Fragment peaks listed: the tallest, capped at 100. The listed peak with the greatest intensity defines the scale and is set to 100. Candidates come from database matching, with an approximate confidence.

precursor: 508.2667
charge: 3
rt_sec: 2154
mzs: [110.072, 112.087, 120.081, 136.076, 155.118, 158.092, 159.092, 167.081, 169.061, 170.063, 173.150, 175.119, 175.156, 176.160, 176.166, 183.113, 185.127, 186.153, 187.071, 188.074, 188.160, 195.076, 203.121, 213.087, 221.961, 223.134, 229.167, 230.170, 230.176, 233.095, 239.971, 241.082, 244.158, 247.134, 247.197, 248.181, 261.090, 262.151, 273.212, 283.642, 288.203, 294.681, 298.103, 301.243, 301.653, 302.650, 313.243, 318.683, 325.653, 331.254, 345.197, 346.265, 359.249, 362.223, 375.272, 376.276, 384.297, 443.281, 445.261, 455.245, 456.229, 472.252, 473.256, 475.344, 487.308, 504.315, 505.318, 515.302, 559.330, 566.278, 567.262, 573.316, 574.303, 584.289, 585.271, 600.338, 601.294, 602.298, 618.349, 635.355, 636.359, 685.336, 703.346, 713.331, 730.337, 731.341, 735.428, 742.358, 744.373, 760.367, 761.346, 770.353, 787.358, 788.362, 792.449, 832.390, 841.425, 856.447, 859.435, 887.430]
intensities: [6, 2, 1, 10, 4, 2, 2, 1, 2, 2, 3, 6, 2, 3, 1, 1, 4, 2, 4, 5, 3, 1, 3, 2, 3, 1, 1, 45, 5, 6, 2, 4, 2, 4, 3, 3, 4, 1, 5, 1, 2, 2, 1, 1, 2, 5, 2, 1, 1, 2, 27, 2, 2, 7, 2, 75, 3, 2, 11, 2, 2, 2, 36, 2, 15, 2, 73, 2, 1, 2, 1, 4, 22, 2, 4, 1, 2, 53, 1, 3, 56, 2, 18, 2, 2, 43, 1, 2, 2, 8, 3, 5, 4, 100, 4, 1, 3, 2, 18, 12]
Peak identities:
mz,ion
376.276,y1
505.318,y2
636.359,y3
318.683,y3 2+
735.428,y4
792.449,y5
345.197,b1
473.256,b2
602.298,b3
731.341,b4
788.362,b5
887.430,b6
359.249,y1-NH3
487.308,y2-H2O
244.158,y2-H2O 2+
618.349,y3-H2O
455.245,b2-H2O
456.229,b2-NH3
584.289,b3-H2O
585.271,b3-NH3
713.331,b4-H2O
770.353,b5-H2O
445.261,a2
574.303,a3
703.346,a4
760.367,a5
859.435,a6
169.061,internal EG-H2O
187.071,internal EG
233.095,internal ME-CO
261.090,internal ME
230.170,whole tag
Top candidate: [+229.1629]-DQEEGVMEK[+229.1629] (confident)
Monoisotopic mass: 1521.7751 Da
Precursor error: +2.1 ppm
Intensity explained: 79%
Protein match: Metal cation symporter ZIP14 (SLC39A14, Q15043)
Location: 268-276
Protein's organism: Homo sapiens

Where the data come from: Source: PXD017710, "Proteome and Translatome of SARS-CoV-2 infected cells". Sample origin: Homo sapiens. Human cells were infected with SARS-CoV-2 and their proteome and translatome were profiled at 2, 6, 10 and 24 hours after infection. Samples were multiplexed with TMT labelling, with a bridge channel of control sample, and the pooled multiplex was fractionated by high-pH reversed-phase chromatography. Conditions of this sample: run type: fraction series; material: cells; fraction: 1. Enzyme used for proteolysis: trypsin. Run on Q Exactive HF, fragmented with HCD.